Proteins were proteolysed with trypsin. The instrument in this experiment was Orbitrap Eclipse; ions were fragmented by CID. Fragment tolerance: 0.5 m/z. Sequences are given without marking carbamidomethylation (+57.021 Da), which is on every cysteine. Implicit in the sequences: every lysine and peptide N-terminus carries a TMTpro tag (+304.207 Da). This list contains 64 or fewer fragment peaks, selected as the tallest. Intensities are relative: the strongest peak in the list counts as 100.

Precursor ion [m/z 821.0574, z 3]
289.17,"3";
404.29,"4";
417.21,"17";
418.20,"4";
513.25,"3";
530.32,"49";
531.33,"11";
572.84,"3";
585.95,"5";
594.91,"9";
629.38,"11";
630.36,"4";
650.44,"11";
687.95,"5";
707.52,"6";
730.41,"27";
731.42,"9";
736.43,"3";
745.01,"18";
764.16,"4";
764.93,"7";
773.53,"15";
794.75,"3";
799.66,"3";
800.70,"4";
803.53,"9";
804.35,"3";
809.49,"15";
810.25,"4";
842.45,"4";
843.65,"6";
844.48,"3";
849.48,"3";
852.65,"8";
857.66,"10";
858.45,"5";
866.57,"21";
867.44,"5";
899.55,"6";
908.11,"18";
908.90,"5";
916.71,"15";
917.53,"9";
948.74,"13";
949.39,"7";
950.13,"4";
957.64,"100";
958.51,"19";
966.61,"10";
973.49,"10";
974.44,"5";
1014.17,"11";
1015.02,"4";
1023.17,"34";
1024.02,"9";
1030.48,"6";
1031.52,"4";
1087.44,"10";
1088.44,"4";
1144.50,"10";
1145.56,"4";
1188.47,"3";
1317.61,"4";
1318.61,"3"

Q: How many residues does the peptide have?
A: 18 amino acid residues.

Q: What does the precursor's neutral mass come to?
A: 2460.150 Da, from (m/z − 1.00728) × 3.

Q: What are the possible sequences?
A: VYCDMNTENGGWTVIQNR (almost certain)

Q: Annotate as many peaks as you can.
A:
289.17: y2
404.29: b1
417.21: y3
418.20: y3 isotope
513.25: y4-NH3
530.32: y4
531.33: y4 isotope
572.84: y10 2+
594.91: b7 2+
629.38: y5
630.36: y5 isotope
687.95: y12 2+
730.41: y6
731.42: y6 isotope
745.01: y13 2+ or b10 2+
773.53: b11 2+
842.45: b4
857.66: b12-H2O 2+
866.57: b12 2+
899.55: y7-NH3
908.11: b13-H2O 2+
957.64: b14-H2O 2+
966.61: b14 2+
973.49: y8 or b5
1014.17: b15-H2O 2+
1023.17: b15 2+
1030.48: y9
1031.52: y9 isotope
1087.44: b6
1088.44: b6 isotope
1144.50: y10 or b17 2+
1188.47: b7
1317.61: b8
1318.61: b8 isotope

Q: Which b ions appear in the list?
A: b1, b4, b6, b7, b8, b11, b12, b14 and b15.

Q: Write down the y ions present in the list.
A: y2, y3, y4, y5, y6, y9, y10 and y12.